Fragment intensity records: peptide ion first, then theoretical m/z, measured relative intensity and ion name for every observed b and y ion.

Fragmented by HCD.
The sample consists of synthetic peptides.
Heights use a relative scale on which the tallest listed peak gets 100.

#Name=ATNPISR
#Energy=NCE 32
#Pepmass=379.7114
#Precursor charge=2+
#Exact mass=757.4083
#mz  RelativeIntensity %  assignment
173.092  10  b2
175.119  10  y1
236.648  24  y4++
262.151  13  y2
375.235  12  y3
472.288  100  y4
586.331  45  y5
687.378  4  y6

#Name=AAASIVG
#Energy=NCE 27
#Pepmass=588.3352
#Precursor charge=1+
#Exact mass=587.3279
#mz  RelativeIntensity %  assignment
143.081  1  b2
175.108  6  y2
214.119  9  b3
288.192  8  y3
301.151  29  b4
375.224  8  y4
414.235  100  b5
446.261  4  y5
513.303  64  b6

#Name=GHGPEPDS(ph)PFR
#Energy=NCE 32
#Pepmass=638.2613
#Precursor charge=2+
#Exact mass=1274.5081
#mz  RelativeIntensity %  assignment
175.119  20  y1
195.088  100  b2
252.109  35  b3
419.240  35  y3
478.204  14  b5
586.238  7  y4
609.751  6  y10++
798.318  19  y6
1024.414  16  y8
1081.435  32  y9

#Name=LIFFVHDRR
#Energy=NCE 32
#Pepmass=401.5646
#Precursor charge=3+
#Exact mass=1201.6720
#mz  RelativeIntensity %  assignment
166.114  4  y2++
175.119  96  y1
227.175  14  b2
292.157  13  y4++
331.220  36  y2
341.691  13  y5++
415.225  28  y6++
446.247  5  y3
488.759  100  y7++
545.301  22  y8++
583.306  7  y4
682.374  3  y5

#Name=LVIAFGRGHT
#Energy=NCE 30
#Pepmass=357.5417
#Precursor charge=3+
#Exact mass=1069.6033
#mz  RelativeIntensity %  assignment
120.066  7  y1
213.160  32  b2
257.124  3  y2
314.146  3  y3
337.672  17  y6++
373.191  32  y7++
429.733  13  y8++
470.247  1  y4
479.267  1  y9++
527.268  33  y5
674.337  71  y6
745.374  100  y7
858.458  4  y8

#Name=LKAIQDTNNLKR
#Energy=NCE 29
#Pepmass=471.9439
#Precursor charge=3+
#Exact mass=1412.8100
#mz  RelativeIntensity %  assignment
175.119  58  y1
242.186  41  b2
265.674  7  y4++
313.223  25  b3
335.200  11  b6++
373.219  9  y6++
426.307  11  b4
494.762  14  y8++
530.341  84  y4
554.366  8  b5
556.309  14  b10++
586.823  10  y10++
644.384  100  y5
650.870  49  y11++
669.393  37  b6
745.432  39  y6
770.441  11  b7
860.458  51  y7
884.484  15  b8
988.517  23  y8

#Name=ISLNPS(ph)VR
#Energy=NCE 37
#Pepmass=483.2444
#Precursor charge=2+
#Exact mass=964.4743
#mz  RelativeIntensity %  assignment
175.119  100  y1
201.123  91  b2
269.623  14  y4++
274.187  36  y2
441.186  7  y3
525.303  5  b5
538.238  9  y4
652.281  9  y5
852.398  6  y7

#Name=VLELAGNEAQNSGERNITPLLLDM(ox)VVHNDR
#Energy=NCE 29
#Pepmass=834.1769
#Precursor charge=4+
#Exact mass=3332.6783
#mz  RelativeIntensity %  assignment
175.119  22  y1
213.160  100  b2
271.128  3  y4++
290.146  5  y2
320.662  2  y5++
342.202  89  b3
370.196  1  y6++
404.189  17  y3
443.714  10  y7++
455.286  17  b4
501.227  6  y8++
526.324  9  b5
541.248  35  y4
557.769  7  y9++
583.345  2  b6
614.311  9  y10++
640.316  27  y5
703.369  2  y18+++
719.380  35  y12++
732.379  3  y19+++
739.385  10  y6
769.903  10  y13++
770.394  18  y20+++
813.080  13  y21+++
826.430  5  b8
836.759  20  y22+++
879.773  11  y23+++
886.420  11  y7
897.468  3  b9
917.787  10  y24+++
936.795  61  y25+++
960.474  45  y26+++
977.506  6  b27+++
997.500  2  b19++
998.168  16  y27+++
1001.447  20  y8
1041.182  12  y28+++
1054.549  4  y18++
1078.877  2  y29+++
1098.066  3  y19++
1114.531  17  y9
1139.569  1  b11
1155.087  4  y20++
1219.116  5  y21++
1227.615  7  y10
1254.635  4  y22++
1319.156  3  y23++
1340.699  1  y11
1404.688  3  y25++
1437.752  18  y12
1522.777  1  b28++
1538.800  3  y13

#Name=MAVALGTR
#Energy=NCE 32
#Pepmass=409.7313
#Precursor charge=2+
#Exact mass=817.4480
#mz  RelativeIntensity %  assignment
175.119  41  y1
203.085  68  b2
223.640  1  y4++
302.153  17  b3
333.188  28  y3
373.190  2  b4
446.272  50  y4
517.309  100  y5
616.378  88  y6
687.415  58  y7

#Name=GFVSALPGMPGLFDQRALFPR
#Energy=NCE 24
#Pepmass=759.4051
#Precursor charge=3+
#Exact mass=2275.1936
#mz  RelativeIntensity %  assignment
205.097  4  b2
304.166  3  b3
391.198  2  b4
462.235  5  b5
575.319  9  b6
708.891  4  y12++
802.922  3  y14++
851.448  100  y15++
887.521  1  y7
907.990  16  y16++
943.509  6  y17++
987.025  18  y18++
1036.559  2  y19++

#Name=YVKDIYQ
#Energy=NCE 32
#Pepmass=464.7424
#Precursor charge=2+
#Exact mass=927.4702
#mz  RelativeIntensity %  assignment
147.076  100  y1
263.139  9  b2
310.140  22  y2
391.234  3  b3
506.261  38  b4
619.345  32  b5
666.346  52  y5
765.414  12  y6
782.408  6  b6